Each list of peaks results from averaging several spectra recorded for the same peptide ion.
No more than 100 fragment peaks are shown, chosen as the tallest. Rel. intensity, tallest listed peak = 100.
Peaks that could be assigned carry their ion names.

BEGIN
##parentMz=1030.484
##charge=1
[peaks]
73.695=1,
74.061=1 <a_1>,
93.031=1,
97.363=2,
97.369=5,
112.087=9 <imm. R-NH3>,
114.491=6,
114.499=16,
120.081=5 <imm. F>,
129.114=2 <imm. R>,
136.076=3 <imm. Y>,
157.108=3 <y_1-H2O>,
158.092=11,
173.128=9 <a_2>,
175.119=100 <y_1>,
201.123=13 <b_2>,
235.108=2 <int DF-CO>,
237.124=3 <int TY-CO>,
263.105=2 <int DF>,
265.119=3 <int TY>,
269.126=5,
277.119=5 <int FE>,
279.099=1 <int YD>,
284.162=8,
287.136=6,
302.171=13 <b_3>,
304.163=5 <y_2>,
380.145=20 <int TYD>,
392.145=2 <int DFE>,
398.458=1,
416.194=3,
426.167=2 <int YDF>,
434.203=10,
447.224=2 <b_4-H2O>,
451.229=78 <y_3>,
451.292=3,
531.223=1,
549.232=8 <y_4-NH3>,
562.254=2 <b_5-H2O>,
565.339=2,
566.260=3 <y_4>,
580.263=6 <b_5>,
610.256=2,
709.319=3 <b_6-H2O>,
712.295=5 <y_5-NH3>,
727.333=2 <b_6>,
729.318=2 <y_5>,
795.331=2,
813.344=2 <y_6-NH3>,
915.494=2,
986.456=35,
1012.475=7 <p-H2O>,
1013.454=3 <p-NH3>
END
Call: TVTYDFER
Estimated probability: 99%
PTMs: none
Intensity explained: 73%
Source protein: Isocitrate dehydrogenase [NADP] (icd, P08200)
Residues: 388-395
Order not fixed by the main ion series: T1-V2

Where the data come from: The sample was sourced from Escherichia coli. The fragmentation method was HCD.